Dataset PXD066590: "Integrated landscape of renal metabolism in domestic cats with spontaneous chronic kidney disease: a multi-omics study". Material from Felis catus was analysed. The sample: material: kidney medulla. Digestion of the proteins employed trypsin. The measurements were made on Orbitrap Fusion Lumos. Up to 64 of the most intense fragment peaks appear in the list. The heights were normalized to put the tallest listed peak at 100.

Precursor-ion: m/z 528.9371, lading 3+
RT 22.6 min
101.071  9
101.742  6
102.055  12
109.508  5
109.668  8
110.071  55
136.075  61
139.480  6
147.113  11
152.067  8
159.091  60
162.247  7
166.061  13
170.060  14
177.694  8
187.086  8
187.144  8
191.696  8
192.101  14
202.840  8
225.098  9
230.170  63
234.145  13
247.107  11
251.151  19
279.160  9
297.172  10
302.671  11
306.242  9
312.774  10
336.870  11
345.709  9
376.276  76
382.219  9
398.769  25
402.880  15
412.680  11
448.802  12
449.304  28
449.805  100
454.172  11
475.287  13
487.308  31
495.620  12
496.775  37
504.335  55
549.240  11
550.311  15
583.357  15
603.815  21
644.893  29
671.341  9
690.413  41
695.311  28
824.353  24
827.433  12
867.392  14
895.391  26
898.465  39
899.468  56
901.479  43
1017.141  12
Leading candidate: LHGSGDQEAWQK(+229.16)
Est. probability: 0.99
Modified residues: a TMT 6/10/11-plex tag on K12; Formula: C66[13C]4H106N19[15N]O22; Mass error: -0.0 ppm; Share of listed intensity explained: 41%; From protein: Cytosol aminopeptidase (LAP3, A0ABI7ZES9); Location: 195-206; Order taken from the database: L1-H2, G3-Q7
Ions assigned: 101.071 immonium Q; 102.055 immonium E; 110.071 immonium H; 159.091 immonium W; 230.170 whole tag; 251.151 b2; 345.709 y3^2; 376.276 y1; 412.680 b8^2; 487.308 y2-NH3; 504.335 y2; 549.240 b6-H2O; 690.413 y3; 695.311 b7; 824.353 b8; 867.392 a9; 895.391 b9